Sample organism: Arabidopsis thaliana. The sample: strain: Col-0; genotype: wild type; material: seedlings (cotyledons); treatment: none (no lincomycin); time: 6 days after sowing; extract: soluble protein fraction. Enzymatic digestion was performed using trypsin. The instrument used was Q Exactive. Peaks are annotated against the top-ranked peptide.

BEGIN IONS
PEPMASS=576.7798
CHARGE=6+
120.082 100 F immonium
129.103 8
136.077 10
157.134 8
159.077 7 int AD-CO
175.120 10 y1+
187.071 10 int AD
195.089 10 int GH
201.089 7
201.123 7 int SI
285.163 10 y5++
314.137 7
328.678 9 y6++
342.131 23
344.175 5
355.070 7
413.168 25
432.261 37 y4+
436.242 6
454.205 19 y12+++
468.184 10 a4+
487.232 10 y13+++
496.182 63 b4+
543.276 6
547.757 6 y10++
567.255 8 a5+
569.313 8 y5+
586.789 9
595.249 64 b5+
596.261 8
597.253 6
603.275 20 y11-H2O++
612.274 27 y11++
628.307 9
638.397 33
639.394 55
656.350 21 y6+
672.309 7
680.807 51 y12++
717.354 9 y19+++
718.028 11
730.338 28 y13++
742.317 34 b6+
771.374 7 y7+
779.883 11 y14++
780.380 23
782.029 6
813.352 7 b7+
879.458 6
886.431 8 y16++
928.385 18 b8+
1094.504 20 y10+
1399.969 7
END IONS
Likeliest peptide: (+27.99)-SENHVFADAIGHHIQNVVVHEGEHDSHGSIR
Certainty: leaning
Other possibilities: S(+27.99)ENHVFADAIGHHIQNVVVHEGEHDSHGSIR (doubtful)
The peaks do not settle the modification site.
Protein's organism: Arabidopsis thaliana; Measured neutral mass: 3454.635 Da